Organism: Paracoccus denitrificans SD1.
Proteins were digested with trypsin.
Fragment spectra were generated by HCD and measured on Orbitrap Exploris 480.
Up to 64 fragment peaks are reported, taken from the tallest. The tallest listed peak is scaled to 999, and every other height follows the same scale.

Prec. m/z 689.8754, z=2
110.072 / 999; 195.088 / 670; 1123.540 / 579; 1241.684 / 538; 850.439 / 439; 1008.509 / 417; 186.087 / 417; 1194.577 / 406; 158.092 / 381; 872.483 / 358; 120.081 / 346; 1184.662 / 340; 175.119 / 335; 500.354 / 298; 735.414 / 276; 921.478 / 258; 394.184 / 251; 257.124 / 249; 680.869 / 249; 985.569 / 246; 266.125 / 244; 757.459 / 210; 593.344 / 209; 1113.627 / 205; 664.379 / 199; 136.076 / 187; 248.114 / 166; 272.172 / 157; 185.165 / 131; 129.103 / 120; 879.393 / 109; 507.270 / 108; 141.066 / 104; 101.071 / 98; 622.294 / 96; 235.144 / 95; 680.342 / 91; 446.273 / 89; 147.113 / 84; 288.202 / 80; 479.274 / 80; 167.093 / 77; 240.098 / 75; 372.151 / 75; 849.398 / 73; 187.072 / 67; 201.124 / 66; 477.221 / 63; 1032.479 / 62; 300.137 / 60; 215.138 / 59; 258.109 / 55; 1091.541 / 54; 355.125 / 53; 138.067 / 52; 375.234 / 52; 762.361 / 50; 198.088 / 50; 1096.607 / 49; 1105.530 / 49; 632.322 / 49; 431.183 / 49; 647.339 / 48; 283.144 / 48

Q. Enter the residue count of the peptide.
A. Peptide length = 13 residues.

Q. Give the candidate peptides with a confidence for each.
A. HGAQIDAADLVIR
Estimated confidence: 99%

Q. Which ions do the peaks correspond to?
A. imm. Q 101.071; imm. H 110.072; y1-NH3 158.092; a2 167.093; y1 175.119; internal-DA 187.072; b2 195.088; b3-H2O 248.114; internal-DAA 258.109; b3 266.125; y2 288.202; b4 394.184; a5 479.274; y4 500.354; b5 507.270; b6 622.294; precursor-H2O^2 680.869; y7 757.459; y8 872.483; b9 879.393; y9 985.569; b11 1091.541; y10-NH3 1096.607; y10 1113.627; y11 1184.662; y12 1241.684
Likely interfering peptide: NAADSADAAFASLR [z=2] - b2 186.087; b3 257.124; b4 372.151; y3 375.234; y4 446.273; y5 593.344; y6 664.379; y7 735.414; y8 850.439; y9 921.478; y10 1008.509; y11 1123.540; y12 1194.577